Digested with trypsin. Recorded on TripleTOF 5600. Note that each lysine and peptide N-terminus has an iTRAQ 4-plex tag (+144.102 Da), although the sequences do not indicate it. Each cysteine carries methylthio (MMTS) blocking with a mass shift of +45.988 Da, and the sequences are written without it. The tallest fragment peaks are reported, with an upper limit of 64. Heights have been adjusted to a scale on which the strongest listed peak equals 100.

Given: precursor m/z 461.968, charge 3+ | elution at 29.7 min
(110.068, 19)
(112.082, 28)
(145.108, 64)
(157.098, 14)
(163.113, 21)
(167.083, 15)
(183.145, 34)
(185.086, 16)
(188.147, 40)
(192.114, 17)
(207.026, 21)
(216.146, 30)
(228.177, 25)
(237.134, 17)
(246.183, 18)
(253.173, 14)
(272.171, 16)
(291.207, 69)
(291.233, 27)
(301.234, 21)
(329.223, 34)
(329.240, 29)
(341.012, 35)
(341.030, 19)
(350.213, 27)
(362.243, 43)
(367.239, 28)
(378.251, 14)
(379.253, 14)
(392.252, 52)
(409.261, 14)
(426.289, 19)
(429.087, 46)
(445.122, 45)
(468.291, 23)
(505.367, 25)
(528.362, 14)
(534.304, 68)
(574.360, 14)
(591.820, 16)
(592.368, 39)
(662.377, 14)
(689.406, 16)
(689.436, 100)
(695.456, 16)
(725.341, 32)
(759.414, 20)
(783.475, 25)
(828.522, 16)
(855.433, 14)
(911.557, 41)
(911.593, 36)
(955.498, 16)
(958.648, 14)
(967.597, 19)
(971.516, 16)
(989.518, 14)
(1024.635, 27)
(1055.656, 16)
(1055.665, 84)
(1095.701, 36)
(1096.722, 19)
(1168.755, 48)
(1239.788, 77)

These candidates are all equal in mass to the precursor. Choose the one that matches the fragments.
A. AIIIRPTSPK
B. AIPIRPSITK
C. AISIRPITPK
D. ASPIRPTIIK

Chosen: B (AIPIRPSITK). b and y ions that find a matching peak: 3 for A, 8 for B, 3 for C and 2 for D.

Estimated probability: 0.95
Matched peaks:
145.108: tag ion
216.146: b1
253.173: y3^2
301.234: a2
426.289: b3
574.360: y4-H2O
592.368: y4
689.436: y5
695.456: b5
828.522: y6-NH3
1055.665: y8
1168.755: y9